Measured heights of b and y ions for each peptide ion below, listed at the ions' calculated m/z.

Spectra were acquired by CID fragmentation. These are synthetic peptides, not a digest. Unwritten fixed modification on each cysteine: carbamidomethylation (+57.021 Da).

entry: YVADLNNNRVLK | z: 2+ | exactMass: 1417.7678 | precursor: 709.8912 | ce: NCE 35
260.197 <188> <y_2>
263.139 <208> <b_2>
334.176 <62> <b_3>
359.265 <42> <y_3>
429.251 <62> <y_7++>
449.203 <208> <b_4>
485.793 <583> <y_8++>
515.366 <125> <y_4>
530.762 <271> <b_9++>
543.307 <229> <y_9++>
562.287 <104> <b_5>
578.825 <1000> <y_10++>
580.296 <167> <b_10++>
628.359 <979> <y_11++>
629.409 <292> <y_5>
636.838 <104> <b_11++>
676.330 <104> <b_6>
743.452 <250> <y_6>
790.373 <62> <b_7>
857.495 <625> <y_7>
904.416 <42> <b_8>
970.579 <646> <y_8>
1060.517 <167> <b_9>
1085.606 <250> <y_9>
1156.643 <500> <y_10>
1159.585 <333> <b_10>
1255.712 <104> <y_11>
1272.670 <479> <b_11>
//

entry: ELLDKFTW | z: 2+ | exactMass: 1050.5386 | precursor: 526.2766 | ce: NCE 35
205.097 <1000> <y_1>
243.134 <141> <b_2>
306.145 <359> <y_2>
356.218 <47> <b_3>
405.213 <422> <y_6++>
424.232 <62> <b_7++>
453.213 <406> <y_3>
461.755 <31> <y_7++>
471.245 <16> <b_4>
581.308 <453> <y_4>
696.335 <469> <y_5>
746.408 <31> <b_6>
809.419 <375> <y_6>
847.456 <375> <b_7>
//

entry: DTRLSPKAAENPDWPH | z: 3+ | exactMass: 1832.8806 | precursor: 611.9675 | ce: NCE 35
253.130 <476> <y_2>
287.153 <48> <b_5++>
326.148 <143> <y_5++>
383.169 <95> <y_6++>
399.727 <95> <b_7++>
435.246 <143> <b_8++>
439.209 <381> <y_3>
447.691 <48> <y_7++>
470.764 <143> <b_9++>
483.209 <95> <y_8++>
486.267 <95> <b_4>
518.728 <190> <y_9++>
535.285 <381> <b_10++>
554.236 <238> <y_4>
573.299 <1000> <b_5>
582.775 <143> <y_10++>
592.307 <524> <b_11++>
631.302 <95> <y_11++>
640.833 <143> <b_12++>
651.289 <1000> <y_5>
670.352 <143> <b_6>
674.818 <95> <y_12++>
698.347 <905> <b_13++>
731.360 <95> <y_13++>
765.331 <429> <y_6>
791.386 <952> <b_14++>
798.447 <143> <b_7>
809.410 <429> <y_14++>
839.913 <809> <b_15++>
869.484 <95> <b_8>
894.374 <143> <y_7>
940.521 <95> <b_9>
965.411 <190> <y_8>
1036.448 <95> <y_9>
1069.564 <286> <b_10>
//